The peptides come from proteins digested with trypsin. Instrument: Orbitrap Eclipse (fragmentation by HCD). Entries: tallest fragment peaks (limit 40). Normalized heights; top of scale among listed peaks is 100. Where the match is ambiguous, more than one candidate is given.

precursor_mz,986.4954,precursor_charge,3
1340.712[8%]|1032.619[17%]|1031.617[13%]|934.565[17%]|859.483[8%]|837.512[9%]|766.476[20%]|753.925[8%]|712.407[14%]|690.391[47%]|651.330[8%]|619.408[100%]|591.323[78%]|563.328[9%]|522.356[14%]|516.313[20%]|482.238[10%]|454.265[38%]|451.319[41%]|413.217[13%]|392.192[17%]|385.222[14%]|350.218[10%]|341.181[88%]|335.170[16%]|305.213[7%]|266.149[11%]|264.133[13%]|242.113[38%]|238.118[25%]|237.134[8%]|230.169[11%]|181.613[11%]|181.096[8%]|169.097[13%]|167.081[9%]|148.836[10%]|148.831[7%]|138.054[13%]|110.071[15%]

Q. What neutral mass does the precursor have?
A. Computed: 2956.464 Da. Method: (m/z − 1.00728) × 3.

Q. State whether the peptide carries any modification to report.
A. Yes. Modification list: acetylation on the N-terminus, phosphorylation on T13, phosphorylation on S18 and a TMTpro tag on K25.

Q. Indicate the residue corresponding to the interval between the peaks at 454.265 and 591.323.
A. With a residue mass of 137.059, histidine (H) matches the gap of 137.058.

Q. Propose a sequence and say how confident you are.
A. (ac)-AQVLHVPAPFPGT(ph)PGPAS(ph)PPAFPAK(tmtpro) (prob. 99%)

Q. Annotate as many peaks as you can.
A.
imm. H: 110.071
PA internal: 169.097
HV internal: 237.134
b2: 242.113
PAP internal: 266.149
tag ion: 305.213
b3: 341.181
VLH internal: 350.218
b7-H2O++: 385.222
PAPF internal: 413.217
y1: 451.319
b4: 454.265
y7++: 516.313
y2: 522.356
a5: 563.328
b5: 591.323
y3: 619.408
b6: 690.391
y4: 766.476
y5: 837.512
y6: 934.565
y7: 1031.617
y7 M+1: 1032.619

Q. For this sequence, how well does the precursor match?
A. Calculation gives m/z 986.4944, hence an error of +1.0 ppm.

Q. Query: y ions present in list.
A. y1, y2, y3, y4, y5, y6 and y7.

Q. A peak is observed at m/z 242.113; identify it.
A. The peak at m/z 242.113 belongs to b2, i.e. the first 2 residues (AQ), charge 1+.

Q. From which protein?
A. KN motif and ankyrin repeat domain-containing protein 2 (KANK2, Q63ZY3), residues 2 to 26.